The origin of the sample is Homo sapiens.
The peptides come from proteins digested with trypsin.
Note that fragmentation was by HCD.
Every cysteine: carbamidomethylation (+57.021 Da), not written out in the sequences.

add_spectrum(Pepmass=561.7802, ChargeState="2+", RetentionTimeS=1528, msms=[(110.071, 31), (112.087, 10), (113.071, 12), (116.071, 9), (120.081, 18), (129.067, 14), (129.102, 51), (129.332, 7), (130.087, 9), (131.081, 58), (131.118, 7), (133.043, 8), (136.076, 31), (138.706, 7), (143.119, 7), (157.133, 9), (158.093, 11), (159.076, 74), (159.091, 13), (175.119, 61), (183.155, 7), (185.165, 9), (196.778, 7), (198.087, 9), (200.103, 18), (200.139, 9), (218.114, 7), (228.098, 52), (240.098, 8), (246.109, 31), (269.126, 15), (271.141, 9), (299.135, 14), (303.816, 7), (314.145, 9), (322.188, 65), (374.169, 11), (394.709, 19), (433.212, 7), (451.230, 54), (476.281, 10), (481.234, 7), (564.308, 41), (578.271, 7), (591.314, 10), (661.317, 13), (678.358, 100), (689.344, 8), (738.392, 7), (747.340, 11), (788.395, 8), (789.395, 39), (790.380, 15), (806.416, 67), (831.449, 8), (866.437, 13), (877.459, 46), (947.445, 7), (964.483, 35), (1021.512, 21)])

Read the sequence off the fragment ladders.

The neutral mass of the precursor (m/z 561.7802, 2+) is 1121.546 Da.

y series, C-terminal residue first, counted from water plus a proton (19.018):
y1 175.119: +156.101 = R
y2 322.188: +147.069 = F
y3 451.230: +129.042 = E
y5 678.358: +227.128 = possibly A + R, or L/I + N, or Q + V (order not shown)
y6 806.416: +128.058 = Q
y7 877.459: +71.043 = A
y8 964.483: +87.024 = S
y9 1021.512: +57.029 = G
Delta (MH+ - last y): 101.04 = T

In the b series, reading runs from the N-terminus and begins at a proton (1.007):
b2 159.076: +158.069 = possibly A + S, or G + T (order not shown)
b3 246.109: +87.033 = S

These steps get as far as TGSAQ(227.128 Da)EFR, leaving the gaps open.

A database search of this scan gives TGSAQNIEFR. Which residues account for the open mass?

The gap of 227.128 is NI, calculated 227.127.
Whole peptide: calculated 1121.547 Da, measured 1121.546.

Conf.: 99%
Assignments: y1 175.119 | y2 322.188 | y3 451.230 | y5 678.358 | y6 806.416 | y7 877.459 | y8 964.483 | y9 1021.512 | b2 159.076 | b3 246.109 | y1-NH3 158.093 | y6-NH3 789.395 | y6-H2O²⁺ 394.709 | b3-H2O 228.098 | b4-H2O 299.135 | a2 131.081 | a3 218.114 | int(AQ) 200.103 | int(AQN) 314.145 | imm(R-NH3) 112.087 | imm(F) 120.081